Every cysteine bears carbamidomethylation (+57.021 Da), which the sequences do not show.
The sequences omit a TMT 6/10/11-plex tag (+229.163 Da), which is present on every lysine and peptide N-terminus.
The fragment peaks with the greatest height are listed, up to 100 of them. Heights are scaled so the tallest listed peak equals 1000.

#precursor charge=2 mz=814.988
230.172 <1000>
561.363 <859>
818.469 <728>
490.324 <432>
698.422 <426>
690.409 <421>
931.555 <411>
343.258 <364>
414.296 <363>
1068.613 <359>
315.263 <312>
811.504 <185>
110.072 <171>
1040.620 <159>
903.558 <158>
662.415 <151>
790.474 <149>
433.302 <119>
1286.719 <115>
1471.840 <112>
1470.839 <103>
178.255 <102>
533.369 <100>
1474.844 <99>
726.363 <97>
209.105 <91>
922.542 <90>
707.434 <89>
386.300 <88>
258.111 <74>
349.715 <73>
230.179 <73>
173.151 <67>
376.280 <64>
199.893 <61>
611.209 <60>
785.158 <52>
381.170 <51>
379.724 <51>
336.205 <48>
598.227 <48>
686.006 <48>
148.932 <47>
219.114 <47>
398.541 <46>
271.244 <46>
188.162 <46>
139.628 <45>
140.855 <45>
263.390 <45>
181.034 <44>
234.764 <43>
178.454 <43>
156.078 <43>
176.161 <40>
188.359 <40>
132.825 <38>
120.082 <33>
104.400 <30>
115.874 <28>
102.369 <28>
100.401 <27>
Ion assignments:
- 230.172: intact tag
- 561.363: b3
- 818.469: b5
- 490.324: y3
- 698.422: y5
- 690.409: b4
- 931.555: b6
- 343.258: b1
- 414.296: b2
- 1068.613: b7
- 315.263: a1
- 811.504: y6
- 110.072: imm. H
- 1040.620: a7
- 903.558: a6
- 662.415: a4
- 790.474: a5
- 433.302: y2
- 1286.719: y10
- 533.369: a3
- 209.105: internal HA
- 922.542: y7-NH3
- 386.300: a2
- 258.111: internal EQ
- 349.715: y5++
- 376.280: y1
- 219.114: internal AF
- 120.082: imm. F
Peptide call: LAFEQLHAGGK
Chance of being right: 99%
Formula: C69[13C]8H123N17[15N]2O19
Monoisotopic mass: 1627.9452 Da
Matched intensity: 80%
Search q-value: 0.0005
Stretches of unproven order: none

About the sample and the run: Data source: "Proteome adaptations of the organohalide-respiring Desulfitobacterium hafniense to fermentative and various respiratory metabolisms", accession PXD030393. Sample source (organism): Desulfitobacterium hafniense DCB-2. Sample conditions: strain: DCB-2; material: cells; extract: OFF-Gel peptide fraction; fraction: 09. Peptides were generated by digestion with trypsin. Spectra were acquired by HCD fragmentation; the instrument was Orbitrap Fusion Lumos.